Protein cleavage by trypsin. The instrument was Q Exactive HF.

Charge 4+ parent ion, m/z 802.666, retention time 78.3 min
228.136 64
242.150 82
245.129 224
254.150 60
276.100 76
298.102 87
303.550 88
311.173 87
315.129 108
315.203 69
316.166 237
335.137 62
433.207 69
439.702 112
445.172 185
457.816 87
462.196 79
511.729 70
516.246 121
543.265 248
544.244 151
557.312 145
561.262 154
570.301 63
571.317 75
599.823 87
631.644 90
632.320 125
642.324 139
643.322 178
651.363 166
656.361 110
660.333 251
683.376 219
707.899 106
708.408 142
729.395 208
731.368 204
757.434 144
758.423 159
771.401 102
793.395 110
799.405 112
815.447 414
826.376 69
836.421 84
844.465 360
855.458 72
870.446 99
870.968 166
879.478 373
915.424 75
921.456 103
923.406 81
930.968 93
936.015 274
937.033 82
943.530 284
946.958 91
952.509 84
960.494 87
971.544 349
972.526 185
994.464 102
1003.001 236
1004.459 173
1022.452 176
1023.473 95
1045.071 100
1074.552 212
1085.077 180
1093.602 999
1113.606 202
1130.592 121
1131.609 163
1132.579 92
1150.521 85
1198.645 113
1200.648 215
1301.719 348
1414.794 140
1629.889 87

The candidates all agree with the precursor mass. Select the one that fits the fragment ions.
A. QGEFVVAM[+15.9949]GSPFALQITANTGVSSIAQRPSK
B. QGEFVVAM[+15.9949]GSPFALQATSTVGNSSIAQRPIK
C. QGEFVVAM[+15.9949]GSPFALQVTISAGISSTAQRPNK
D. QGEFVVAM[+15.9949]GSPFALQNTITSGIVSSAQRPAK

QGEFVVAM[+15.9949]GSPFALQNTITSGIVSSAQRPAK, option D. The b and y ions that match come to 15 for A, 16 for B, 15 for C and 25 for D.

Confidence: 99%
Peak labels: 315.203 [y3]; 757.434 [y7]; 844.465 [y8]; 943.530 [y9]; 557.312 [y11^2]; 1200.648 [y12]; 1301.719 [y13]; 651.363 [y13^2]; 1414.794 [y14]; 707.899 [y14^2]; 758.423 [y15^2]; 1629.889 [y16]; 815.447 [y16^2]; 879.478 [y17^2]; 936.015 [y18^2]; 971.544 [y19^2]; 1045.071 [y20^2]; 1093.602 [y21^2]; 729.395 [y21^3]; 315.129 [b3]; 462.196 [b4]; 561.262 [b5]; 660.333 [b6]; 731.368 [b7]; 1022.452 [b10]; 870.968 [y17-NH3^2]; 1085.077 [y21-NH3^2]; 298.102 [b3-NH3]; 445.172 [b4-NH3]; 543.265 [b5-H2O]; 544.244 [b5-NH3]; 642.324 [b6-H2O]; 1004.459 [b10-H2O]; 994.464 [a10]; 242.150 [LQ internal]; 245.129 [PF internal]; 276.100 [AM[+15.9949]G internal]; 316.166 [PFA internal]; 433.207 [GEFV internal]